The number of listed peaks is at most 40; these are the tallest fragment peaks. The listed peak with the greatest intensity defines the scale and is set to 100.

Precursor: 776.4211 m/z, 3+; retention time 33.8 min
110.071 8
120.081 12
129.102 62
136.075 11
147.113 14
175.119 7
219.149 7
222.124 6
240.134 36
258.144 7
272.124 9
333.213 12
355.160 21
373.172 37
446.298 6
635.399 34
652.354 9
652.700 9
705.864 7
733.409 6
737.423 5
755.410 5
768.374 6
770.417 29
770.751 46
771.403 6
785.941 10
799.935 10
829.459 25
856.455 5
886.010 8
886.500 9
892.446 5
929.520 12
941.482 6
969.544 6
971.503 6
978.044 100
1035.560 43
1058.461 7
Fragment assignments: y1 = 147.113; y3 = 333.213; y4 = 446.298; y12^2 = 635.399; y15^2 = 785.941; y16^2 = 829.459; y17^2 = 886.010; y18^2 = 929.520; y19^2 = 978.044; y20^2 = 1035.560; y21^3 = 733.409; b2 = 258.144; b3 = 373.172; b10 = 1058.461; b18^2 = 941.482; y1-H2O = 129.102; b2-H2O = 240.134; b3-H2O = 355.160; prec-H2O^3 = 770.417; prec-NH3^3 = 770.751
Best candidate: EKDPSLSGEDVREGLVAVISVK (0.90)
Mods: none
Theoretical neutral mass: 2326.2380 Da
Precursor mass error: +1.5 ppm
Matched intensity: 78%
Bond coverage: 11 of 21
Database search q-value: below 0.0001
Source protein: DNA gyrase subunit B (gyrB, B2URM5)
Location: 336-357
Species: Akkermansia muciniphila

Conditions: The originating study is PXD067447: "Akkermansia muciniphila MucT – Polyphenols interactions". Source species: Akkermansia muciniphila ATCC BAA-835. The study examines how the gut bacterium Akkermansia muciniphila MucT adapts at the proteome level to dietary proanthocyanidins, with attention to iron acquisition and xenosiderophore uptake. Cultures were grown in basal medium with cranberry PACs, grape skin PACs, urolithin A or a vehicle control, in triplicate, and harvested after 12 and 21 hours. Recorded for this sample: strain: MucT (ATCC BAA-835); material: cells; medium: basal medium; treatment: vehicle control; time: 12 h. Enzyme used for proteolysis: trypsin. Instrument: Orbitrap Exploris 480; fragmentation: HCD.